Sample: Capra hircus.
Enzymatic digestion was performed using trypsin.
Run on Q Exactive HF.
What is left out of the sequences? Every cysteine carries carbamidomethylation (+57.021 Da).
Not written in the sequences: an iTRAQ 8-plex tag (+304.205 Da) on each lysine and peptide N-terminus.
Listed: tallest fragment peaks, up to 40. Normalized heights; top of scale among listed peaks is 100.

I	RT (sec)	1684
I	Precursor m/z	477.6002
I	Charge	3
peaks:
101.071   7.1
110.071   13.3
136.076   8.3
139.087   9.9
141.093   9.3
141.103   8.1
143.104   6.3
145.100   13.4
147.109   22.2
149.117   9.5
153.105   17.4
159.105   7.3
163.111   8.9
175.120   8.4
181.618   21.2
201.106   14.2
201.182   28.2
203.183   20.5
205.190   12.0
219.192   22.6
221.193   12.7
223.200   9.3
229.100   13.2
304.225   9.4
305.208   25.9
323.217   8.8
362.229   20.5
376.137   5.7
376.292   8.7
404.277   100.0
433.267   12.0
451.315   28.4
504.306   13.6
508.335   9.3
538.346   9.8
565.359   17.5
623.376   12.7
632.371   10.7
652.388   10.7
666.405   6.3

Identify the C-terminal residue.
The residue is lysine (K).

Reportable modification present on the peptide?
Yes. Present: oxidation on M4.

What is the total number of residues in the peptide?
Residues: 7.

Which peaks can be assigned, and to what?
451.315: y1; 538.346: y2; 652.388: y3; 404.277: b1; 632.371: b3; 305.208: cleaved tag

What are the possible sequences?
VPMM[Oxidation]NSK
Conf.: probable, 95%

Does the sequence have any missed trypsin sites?
No.

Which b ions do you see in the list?
b1 and b3.

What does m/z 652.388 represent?
The ion at m/z 652.388 is y3, corresponding to the last 3 residues (NSK), charge 1+.